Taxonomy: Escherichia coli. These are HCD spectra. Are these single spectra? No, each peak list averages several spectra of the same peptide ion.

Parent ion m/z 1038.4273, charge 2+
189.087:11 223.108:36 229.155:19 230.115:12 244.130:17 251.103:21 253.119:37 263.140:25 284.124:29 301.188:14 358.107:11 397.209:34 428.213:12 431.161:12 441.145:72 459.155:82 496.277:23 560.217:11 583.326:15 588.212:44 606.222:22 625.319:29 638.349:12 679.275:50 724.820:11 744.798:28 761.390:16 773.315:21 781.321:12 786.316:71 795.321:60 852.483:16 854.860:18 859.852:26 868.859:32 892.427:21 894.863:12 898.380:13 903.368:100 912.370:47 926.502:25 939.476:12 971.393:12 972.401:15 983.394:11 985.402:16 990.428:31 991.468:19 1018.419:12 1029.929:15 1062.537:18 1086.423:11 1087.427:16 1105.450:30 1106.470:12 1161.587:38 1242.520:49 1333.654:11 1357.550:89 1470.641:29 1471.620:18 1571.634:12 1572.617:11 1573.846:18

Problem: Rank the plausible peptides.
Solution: Q(pyro)MDTFIDHDRDMTFSYA
Probability: 0.99

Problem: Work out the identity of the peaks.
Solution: 223.108 [internal-SY-28], 251.103 [internal-SY], 253.119 [y(2)], 358.107 [b(3)], 431.161 [a(4)], 441.145 [b(4)-18], 459.155 [b(4)], 588.212 [b(5)-18], 606.222 [b(5)], 679.275 [b(11)(2+)], 744.798 [b(12)(2+)], 786.316 [b(13)-18(2+)], 795.321 [b(13)(2+)], 868.859 [b(14)(2+)], 903.368 [b(15)-18(2+)], 912.370 [b(15)(2+)], 971.393 [b(8)], 972.401 [b(8) 13C], 985.402 [b(16)-17(2+)], 990.428 [y(8)], 1086.423 [b(9)], 1105.450 [y(9)], 1106.470 [y(9) 13C], 1242.520 [b(10)], 1357.550 [b(11)], 1470.641 [y(12)], 1471.620 [y(12) 13C], 1571.634 [b(13)-18], 1572.617 [b(13)-17]

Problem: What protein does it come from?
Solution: Ribonucleoside-diphosphate reductase 1 subunit alpha (nrdA, P00452), residues 130 to 146.

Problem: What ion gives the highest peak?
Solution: The identity of the m/z 903.368 peak is b(15)-18(2+): the first 15 residues (QMDTFIDHDRDMTFS), charge 2+ after loss of water.

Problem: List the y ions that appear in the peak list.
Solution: y2, y8, y9 and y12.

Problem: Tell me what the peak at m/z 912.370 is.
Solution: The annotation at m/z 912.370 is b(15)(2+), which stands for the first 15 residues (QMDTFIDHDRDMTFS), charge 2+.